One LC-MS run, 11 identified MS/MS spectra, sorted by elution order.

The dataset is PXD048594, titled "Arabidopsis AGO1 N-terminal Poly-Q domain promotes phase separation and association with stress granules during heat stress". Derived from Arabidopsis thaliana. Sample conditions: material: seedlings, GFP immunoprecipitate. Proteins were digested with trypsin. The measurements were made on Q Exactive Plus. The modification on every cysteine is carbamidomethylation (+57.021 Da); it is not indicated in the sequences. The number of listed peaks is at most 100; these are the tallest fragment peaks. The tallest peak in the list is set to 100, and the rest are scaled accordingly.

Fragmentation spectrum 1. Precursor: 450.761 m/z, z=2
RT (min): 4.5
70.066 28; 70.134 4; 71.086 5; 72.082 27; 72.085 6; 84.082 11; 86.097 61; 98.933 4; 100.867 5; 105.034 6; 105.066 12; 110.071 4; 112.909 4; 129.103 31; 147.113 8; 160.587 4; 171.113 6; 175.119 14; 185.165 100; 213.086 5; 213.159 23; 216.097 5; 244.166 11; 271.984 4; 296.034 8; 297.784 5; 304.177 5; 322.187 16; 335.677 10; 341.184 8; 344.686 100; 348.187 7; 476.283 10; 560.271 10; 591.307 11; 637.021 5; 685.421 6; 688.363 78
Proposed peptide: LVPDKSNK
Certainty: very strong
Peak annotations: imm P at 70.066 | imm V at 72.082 | imm K-NH3 at 84.082 | imm L/I at 86.097 | y_1-H2O at 129.103 | y_1 at 147.113 | a_2 at 185.165 | internal-PD at 213.086 | b_2 at 213.159 | y_6-H2O 2+ at 335.677 | internal-PDK at 341.184 | y_6 2+ at 344.686 | y_3 at 348.187 | y_4 at 476.283 | y_5 at 591.307 | y_6 at 688.363

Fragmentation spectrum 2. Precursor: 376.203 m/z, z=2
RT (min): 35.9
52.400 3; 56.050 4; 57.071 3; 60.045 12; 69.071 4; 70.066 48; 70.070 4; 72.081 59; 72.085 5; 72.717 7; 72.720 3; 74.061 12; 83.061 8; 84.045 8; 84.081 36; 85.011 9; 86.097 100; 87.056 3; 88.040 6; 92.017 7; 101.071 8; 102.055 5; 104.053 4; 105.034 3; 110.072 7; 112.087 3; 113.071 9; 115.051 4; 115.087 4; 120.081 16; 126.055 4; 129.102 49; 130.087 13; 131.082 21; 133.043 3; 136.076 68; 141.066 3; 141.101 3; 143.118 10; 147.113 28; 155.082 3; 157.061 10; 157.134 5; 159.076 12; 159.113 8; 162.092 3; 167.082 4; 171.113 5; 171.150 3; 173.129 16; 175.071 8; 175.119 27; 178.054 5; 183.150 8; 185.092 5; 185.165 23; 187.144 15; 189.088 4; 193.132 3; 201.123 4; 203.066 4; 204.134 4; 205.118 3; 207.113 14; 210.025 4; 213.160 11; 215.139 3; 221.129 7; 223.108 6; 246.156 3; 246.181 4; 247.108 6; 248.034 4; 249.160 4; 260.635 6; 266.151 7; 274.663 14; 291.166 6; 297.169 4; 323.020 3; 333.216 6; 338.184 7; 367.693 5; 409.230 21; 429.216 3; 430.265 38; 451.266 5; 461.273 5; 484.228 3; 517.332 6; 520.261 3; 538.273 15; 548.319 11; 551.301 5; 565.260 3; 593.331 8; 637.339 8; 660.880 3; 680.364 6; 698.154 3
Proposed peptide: ASYPSVK
Certainty: very strong
Peak annotations: imm S at 60.045 | imm P at 70.066 | imm V at 72.081 | imm K-NH3 at 84.081 | y_1-H2O at 129.102 | y_1-NH3 at 130.087 | a_2 at 131.082 | imm Y at 136.076 | b_2-H2O at 141.066 | y_1 at 147.113 | b_2 at 159.076 | y_2 at 246.181 | y_5 2+ at 297.169 | y_3 at 333.216 | precursor-NH3 2+ at 367.693 | y_4 at 430.265 | y_5 at 593.331 | y_6 at 680.364

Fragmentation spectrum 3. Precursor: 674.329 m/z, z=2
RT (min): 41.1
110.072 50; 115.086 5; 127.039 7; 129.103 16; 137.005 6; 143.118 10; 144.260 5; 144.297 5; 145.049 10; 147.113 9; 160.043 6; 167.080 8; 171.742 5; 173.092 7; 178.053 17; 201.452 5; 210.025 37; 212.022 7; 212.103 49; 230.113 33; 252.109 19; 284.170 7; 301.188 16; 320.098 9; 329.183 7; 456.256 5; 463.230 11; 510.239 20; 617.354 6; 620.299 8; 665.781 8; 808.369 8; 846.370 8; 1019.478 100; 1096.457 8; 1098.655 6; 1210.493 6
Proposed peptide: ASAVPNSTGSDSVR
Certainty: strong
Peak annotations: b_3-H2O at 212.103 | b_3 at 230.113 | a_4 at 301.188 | b_4 at 329.183 | y_10 2+ at 510.239 | y_6 at 620.299 | y_8 at 808.369 | y_10 at 1019.478

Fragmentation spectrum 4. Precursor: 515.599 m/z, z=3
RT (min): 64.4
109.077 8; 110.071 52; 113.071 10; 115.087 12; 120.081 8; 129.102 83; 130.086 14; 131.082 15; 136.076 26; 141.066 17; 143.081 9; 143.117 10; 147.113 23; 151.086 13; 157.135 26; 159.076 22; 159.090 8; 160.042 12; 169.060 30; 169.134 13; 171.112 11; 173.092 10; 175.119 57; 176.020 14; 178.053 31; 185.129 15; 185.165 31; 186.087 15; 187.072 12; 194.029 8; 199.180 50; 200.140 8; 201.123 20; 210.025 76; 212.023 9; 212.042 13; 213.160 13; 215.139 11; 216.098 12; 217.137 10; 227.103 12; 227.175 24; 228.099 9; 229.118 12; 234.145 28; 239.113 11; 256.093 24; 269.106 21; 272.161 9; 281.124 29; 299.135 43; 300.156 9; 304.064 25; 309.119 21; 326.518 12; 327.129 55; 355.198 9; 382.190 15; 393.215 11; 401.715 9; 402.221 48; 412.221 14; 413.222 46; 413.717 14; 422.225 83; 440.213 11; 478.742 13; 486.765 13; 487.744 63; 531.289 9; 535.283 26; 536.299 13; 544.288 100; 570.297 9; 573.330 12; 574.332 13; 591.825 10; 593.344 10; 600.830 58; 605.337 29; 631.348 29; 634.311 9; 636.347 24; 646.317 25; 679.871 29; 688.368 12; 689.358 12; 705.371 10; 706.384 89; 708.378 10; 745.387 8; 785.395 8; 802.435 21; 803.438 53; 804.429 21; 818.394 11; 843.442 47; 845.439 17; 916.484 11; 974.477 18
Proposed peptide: EGSAILMHTSSQKR
Certainty: very strong
Peak annotations: imm H at 110.071 | internal-AI-CO at 157.135 | a_2 at 159.076 | b_2-H2O at 169.060 | y_1 at 175.119 | internal-AI at 185.129 | b_2 at 187.072 | internal-IL-CO at 199.180 | internal-SQ at 216.098 | internal-IL at 227.175 | internal-HT at 239.113 | b_3-H2O at 256.093 | internal-MH at 269.106 | internal-SAI at 272.161 | b_4-H2O at 327.129 | internal-LMH at 382.190 | y_7-H2O 2+ at 413.222 | y_7-NH3 2+ at 413.717 | y_7 2+ at 422.225 | b_5-H2O at 440.213 | y_8-H2O 2+ at 478.742 | y_8 2+ at 487.744 | y_9-H2O 2+ at 535.283 | y_9 2+ at 544.288 | y_10-H2O 2+ at 591.825 | y_10 2+ at 600.830 | y_5 at 605.337 | y_11 2+ at 636.347 | y_12 2+ at 679.871 | y_6-H2O at 688.368 | y_6-NH3 at 689.358 | y_6 at 706.384 | y_13 2+ at 708.378 | y_7 at 843.442 | y_8 at 974.477

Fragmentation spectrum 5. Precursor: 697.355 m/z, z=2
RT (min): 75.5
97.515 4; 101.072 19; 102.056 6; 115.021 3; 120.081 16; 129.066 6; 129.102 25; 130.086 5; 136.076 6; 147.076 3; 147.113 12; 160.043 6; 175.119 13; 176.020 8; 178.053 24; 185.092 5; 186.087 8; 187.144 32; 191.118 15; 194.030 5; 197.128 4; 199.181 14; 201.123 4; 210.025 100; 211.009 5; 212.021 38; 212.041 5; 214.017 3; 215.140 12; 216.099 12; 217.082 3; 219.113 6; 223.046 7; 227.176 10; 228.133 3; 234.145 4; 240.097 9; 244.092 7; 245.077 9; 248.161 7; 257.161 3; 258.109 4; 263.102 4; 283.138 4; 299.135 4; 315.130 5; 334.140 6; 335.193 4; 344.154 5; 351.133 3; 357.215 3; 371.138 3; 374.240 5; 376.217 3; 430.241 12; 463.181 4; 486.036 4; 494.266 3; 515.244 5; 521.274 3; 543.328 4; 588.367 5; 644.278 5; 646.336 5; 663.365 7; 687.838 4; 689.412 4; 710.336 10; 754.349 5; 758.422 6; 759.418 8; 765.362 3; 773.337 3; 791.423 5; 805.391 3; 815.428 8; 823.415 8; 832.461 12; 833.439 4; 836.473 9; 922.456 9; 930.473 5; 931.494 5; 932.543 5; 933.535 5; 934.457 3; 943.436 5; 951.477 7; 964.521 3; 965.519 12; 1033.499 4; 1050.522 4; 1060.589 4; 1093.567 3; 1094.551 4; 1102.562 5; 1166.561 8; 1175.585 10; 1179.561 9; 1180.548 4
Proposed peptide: TIEQMQSQLTSK
Certainty: strong
Peak annotations: imm Q at 101.072 | imm E at 102.056 | y_1-H2O at 129.102 | y_1-NH3 at 130.086 | y_1 at 147.113 | a_2 at 187.144 | b_2-H2O at 197.128 | b_2 at 215.140 | y_2 at 234.145 | y_3 at 335.193 | y_6-NH3 at 646.336 | y_6 at 663.365 | y_7 at 791.423 | y_8 at 922.456 | y_9-NH3 at 1033.499 | y_9 at 1050.522 | y_10 at 1179.561

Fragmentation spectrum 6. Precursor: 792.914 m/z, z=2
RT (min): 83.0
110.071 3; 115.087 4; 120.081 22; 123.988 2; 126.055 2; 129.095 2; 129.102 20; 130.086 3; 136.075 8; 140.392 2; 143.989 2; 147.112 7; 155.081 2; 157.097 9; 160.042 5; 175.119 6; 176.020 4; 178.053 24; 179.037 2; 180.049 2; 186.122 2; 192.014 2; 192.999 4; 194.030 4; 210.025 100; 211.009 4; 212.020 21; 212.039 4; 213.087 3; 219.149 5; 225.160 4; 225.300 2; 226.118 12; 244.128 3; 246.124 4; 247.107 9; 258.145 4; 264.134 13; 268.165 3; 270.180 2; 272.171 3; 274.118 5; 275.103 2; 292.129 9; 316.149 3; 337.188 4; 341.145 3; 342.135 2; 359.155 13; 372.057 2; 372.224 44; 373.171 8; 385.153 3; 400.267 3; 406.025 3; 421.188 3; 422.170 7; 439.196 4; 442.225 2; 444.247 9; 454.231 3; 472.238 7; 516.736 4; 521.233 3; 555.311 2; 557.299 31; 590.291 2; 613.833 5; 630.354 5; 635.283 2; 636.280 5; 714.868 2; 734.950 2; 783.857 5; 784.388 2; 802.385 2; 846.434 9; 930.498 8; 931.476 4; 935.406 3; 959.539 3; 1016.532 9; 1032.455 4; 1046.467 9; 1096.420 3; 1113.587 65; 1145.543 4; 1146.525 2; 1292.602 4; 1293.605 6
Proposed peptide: GVSDLPGLTDTEKPR
Certainty: very strong
Peak annotations: a_2 at 129.102 | b_2 at 157.097 | y_1 at 175.119 | b_3-H2O at 226.118 | b_3 at 244.128 | internal-LPG at 268.165 | y_2 at 272.171 | internal-SDL at 316.149 | b_4-H2O at 341.145 | b_4 at 359.155 | y_3 at 400.267 | a_5 at 444.247 | b_5-H2O at 454.231 | b_5 at 472.238 | y_10 2+ at 557.299 | y_11 2+ at 613.833 | y_5 at 630.354 | y_13 2+ at 714.868 | y_7 at 846.434 | y_9 at 1016.532 | y_10 at 1113.587
Likely co-fragmented peptide: QYFVDEDDTVPQK, 2+, precursor 792.36. Ions: y_1 at 147.112 | b_2 at 292.129 | y_3 at 372.224 | b_3 at 439.196 | y_9 at 1046.467 | y_11 at 1292.602

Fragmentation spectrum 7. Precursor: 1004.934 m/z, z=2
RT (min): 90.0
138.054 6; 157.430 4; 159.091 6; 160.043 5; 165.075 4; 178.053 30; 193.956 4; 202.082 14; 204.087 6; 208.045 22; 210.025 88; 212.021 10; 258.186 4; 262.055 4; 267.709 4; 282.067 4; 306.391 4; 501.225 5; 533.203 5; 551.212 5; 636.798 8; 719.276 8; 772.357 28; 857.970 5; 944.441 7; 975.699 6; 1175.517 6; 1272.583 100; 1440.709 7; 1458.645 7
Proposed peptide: SNFDSWPSGSATPANEEGR
Certainty: strong
Peak annotations: imm W at 159.091 | b_2 at 202.082 | b_5-H2O at 533.203 | b_5 at 551.212 | y_13 2+ at 636.798 | b_6-H2O at 719.276 | y_7 at 772.357 | y_9 at 944.441 | y_12 at 1175.517 | y_13 at 1272.583 | y_14 at 1458.645

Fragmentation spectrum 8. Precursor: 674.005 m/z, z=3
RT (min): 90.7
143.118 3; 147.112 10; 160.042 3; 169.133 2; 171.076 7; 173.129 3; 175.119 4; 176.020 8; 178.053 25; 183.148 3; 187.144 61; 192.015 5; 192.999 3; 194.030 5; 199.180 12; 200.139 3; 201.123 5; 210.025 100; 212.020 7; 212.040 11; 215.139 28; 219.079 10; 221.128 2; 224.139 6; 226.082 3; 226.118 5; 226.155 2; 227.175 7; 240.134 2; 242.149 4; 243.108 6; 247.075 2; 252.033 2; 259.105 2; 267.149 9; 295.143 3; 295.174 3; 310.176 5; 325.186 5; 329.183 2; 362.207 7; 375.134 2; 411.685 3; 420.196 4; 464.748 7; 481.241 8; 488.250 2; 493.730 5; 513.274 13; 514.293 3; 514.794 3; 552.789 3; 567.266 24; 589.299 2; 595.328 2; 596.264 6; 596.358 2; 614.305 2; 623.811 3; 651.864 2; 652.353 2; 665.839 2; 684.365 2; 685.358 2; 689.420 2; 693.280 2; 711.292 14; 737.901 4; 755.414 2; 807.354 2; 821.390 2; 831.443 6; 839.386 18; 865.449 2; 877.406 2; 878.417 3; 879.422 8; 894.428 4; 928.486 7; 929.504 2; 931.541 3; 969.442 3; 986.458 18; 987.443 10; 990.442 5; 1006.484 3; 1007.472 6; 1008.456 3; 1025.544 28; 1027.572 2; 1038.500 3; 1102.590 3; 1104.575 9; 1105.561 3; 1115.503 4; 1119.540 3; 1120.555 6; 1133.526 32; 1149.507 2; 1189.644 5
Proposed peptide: DMQTAGNISGNLETIKAEK
Certainty: strong
Peak annotations: y_1 at 147.112 | a_2 at 219.079 | b_2 at 247.075 | y_3-H2O at 329.183 | b_3 at 375.134 | y_9-H2O 2+ at 514.293 | y_9-NH3 2+ at 514.794 | y_11 2+ at 595.328 | y_12 2+ at 651.864 | y_6 at 689.420 | y_8 at 931.541 | y_9-H2O at 1027.572 | y_10 at 1102.590 | y_11 at 1189.644
Likely co-fragmented peptide: TIFFKDDGNYK, 2+, precursor 674.33. Ions: b_2 at 215.139 | y_2 at 310.176 | b_3 at 362.207 | y_4 at 481.241 | y_5 at 596.264 | y_6 at 711.292 | y_7 at 839.386 | y_8 at 986.458 | y_9 at 1133.526

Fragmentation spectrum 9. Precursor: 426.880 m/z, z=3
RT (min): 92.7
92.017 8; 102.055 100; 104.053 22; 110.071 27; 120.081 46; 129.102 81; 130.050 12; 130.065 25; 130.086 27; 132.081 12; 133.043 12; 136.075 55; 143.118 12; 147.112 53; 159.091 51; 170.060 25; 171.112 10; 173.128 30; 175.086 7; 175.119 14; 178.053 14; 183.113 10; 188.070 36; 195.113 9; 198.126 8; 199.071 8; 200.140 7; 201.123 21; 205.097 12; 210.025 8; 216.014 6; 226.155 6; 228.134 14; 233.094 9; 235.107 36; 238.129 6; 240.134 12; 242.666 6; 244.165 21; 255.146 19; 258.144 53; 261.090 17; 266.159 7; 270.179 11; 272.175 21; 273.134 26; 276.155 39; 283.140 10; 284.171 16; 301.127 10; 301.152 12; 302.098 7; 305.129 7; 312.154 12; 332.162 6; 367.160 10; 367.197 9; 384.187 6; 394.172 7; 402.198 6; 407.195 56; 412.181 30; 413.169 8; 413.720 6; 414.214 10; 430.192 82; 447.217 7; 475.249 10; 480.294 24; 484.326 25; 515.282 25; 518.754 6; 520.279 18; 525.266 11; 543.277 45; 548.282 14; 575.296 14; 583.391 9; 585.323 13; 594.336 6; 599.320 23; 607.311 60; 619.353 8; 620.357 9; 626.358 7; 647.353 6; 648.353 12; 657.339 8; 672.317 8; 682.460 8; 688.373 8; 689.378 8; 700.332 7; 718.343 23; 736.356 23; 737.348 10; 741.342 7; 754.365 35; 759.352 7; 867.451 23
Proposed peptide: KGDEIESLMEK
Certainty: very strong
Peak annotations: imm E at 102.055 | imm M at 104.053 | y_1-H2O at 129.102 | y_1-NH3 at 130.086 | y_1 at 147.112 | y_2-H2O at 258.144 | y_2 at 276.155 | b_3-H2O at 283.140 | b_3 at 301.152 | internal-GDE at 302.098 | internal-SLM at 332.162 | a_4 at 402.198 | y_3 at 407.195 | b_4-H2O at 412.181 | b_4-NH3 at 413.169 | b_4 at 430.192 | a_5 at 515.282 | y_4 at 520.279 | b_5-H2O at 525.266 | b_5 at 543.277 | y_5 at 607.311 | b_6 at 672.317 | y_6-H2O at 718.343 | y_6 at 736.356 | b_7-H2O at 741.342 | b_7 at 759.352
Likely co-fragmented peptide: INWICNPVHK, 3+, precursor 427.56. Ions: b_2 at 228.134 | y_2 at 284.171 | b_3 at 414.214 | y_4 at 480.294 | y_5 at 594.336 | y_6 at 754.365 | y_7 at 867.451

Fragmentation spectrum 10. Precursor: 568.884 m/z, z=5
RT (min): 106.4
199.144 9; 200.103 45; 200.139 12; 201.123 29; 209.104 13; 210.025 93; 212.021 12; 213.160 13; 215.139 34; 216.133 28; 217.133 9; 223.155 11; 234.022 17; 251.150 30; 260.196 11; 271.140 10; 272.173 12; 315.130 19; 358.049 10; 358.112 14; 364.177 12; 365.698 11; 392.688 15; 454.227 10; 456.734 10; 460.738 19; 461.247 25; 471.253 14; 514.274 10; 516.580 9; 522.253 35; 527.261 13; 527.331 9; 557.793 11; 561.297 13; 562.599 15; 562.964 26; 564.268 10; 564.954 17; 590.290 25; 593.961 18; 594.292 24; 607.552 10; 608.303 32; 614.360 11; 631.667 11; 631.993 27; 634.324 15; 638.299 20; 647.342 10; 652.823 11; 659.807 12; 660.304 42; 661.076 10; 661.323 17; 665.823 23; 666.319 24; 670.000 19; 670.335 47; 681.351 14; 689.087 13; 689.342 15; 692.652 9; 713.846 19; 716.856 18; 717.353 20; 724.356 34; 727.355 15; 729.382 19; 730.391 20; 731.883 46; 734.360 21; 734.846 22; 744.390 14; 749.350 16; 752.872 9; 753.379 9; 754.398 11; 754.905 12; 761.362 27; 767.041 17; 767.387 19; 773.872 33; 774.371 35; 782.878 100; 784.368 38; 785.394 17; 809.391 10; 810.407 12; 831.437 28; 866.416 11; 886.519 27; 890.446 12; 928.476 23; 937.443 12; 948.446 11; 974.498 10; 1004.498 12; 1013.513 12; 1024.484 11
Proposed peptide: AQDVKQYDISKPHDTTTKGHETQGR
Certainty: very strong
Peak annotations: b_2 at 200.103 | b_3 at 315.130 | y_6 2+ at 364.177 | y_7 2+ at 392.688 | y_8 2+ at 456.734 | y_4 at 461.247 | y_14 3+ at 522.253 | y_10 2+ at 557.793 | y_15 3+ at 564.954 | y_5 at 590.290 | y_16 3+ at 593.961 | y_16 3+ isotope at 594.292 | y_11 2+ at 608.303 | y_17 3+ at 631.667 | y_12 2+ at 665.823 | y_12 2+ isotope at 666.319 | y_18 3+ at 670.000 | y_19 3+ at 724.356 | y_6 at 727.355 | y_13 2+ at 734.360 | y_20 3+ at 767.041 | y_14-H2O 2+ at 773.872 | y_14-NH3 2+ at 774.371 | y_14 2+ at 782.878 | y_7 at 784.368 | y_16 2+ at 890.446 | b_8 at 948.446 | y_18 2+ at 1004.498 | y_9 at 1013.513

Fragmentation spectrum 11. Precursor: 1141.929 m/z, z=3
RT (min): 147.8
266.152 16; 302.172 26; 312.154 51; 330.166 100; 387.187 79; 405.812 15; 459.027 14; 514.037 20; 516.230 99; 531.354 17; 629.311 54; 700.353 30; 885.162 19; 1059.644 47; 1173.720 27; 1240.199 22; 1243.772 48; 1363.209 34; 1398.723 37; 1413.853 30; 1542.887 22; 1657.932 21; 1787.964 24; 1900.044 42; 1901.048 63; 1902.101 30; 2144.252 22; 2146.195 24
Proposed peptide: [Acetyl]-STVGELACSYAVMILEDEGIAITADKIATLVK
Certainty: strong
Peak annotations: a_3 at 302.172 | b_3-H2O at 312.154 | b_3 at 330.166 | b_4 at 387.187 | b_5 at 516.230 | y_5 at 531.354 | b_6 at 629.311 | b_7 at 700.353 | y_10 at 1059.644 | y_12 at 1243.772 | y_14 at 1413.853 | y_15 at 1542.887 | y_16 at 1657.932 | y_18 at 1900.044 | y_18 isotope at 1901.048